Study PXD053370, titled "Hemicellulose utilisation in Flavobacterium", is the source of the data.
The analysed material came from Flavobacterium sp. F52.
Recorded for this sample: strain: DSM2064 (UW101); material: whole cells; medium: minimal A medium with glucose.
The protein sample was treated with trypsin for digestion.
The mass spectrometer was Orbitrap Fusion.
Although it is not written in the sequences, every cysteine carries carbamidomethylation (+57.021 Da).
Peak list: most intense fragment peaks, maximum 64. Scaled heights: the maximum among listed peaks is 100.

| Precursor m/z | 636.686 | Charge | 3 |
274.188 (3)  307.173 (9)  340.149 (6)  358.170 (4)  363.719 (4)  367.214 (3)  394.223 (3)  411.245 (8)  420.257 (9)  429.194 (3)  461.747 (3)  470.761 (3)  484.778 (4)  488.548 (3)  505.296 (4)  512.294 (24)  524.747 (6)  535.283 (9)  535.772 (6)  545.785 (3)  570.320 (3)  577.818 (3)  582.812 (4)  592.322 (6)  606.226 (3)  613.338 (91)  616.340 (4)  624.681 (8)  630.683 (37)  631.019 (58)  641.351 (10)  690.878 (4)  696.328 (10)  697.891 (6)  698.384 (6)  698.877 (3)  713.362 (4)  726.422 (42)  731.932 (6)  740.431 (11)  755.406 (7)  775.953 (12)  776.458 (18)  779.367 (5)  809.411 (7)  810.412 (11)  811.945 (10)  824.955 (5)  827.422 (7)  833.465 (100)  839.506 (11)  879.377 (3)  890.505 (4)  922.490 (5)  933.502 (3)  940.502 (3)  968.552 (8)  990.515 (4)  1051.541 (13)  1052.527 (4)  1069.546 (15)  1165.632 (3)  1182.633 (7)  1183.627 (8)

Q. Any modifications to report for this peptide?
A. Modifications to report: none.

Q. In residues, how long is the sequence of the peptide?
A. Peptide length = 16 residues.

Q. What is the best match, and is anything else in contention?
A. EIDAERLLELITTHVR
P(correct): 99%

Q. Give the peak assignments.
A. 274.19 -> y2, 307.17 -> y5++, 340.15 -> b3-H2O, 363.72 -> y6++, 394.22 -> y3-NH3, 411.25 -> y3, 420.26 -> y7++, 429.19 -> b4, 461.75 -> b8-H2O++, 470.76 -> b8++, 484.78 -> y8++, 512.29 -> y4, 535.28 -> b9++, 582.81 -> b10-H2O++, 613.34 -> y5, 630.68 -> precursor-H2O+++, 631.02 -> precursor-NH3+++, 696.33 -> b6-H2O, 698.88 -> b12++, 726.42 -> y6, 740.43 -> y12++, 775.95 -> y13++, 776.46 -> y13++ M+1, 809.41 -> b7-H2O, 824.96 -> y14-NH3++, 827.42 -> b7, 833.47 -> y14++, 839.51 -> y7, 922.49 -> b8-H2O, 940.50 -> b8, 968.55 -> y8, 1051.54 -> b9-H2O, 1052.53 -> b9-NH3, 1069.55 -> b9, 1182.63 -> b10, 1183.63 -> b10 M+1

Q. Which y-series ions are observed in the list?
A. y2, y3, y4, y5, y6, y7, y8, y12, y13 and y14.

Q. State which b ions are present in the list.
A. b4, b7, b8, b9, b10 and b12.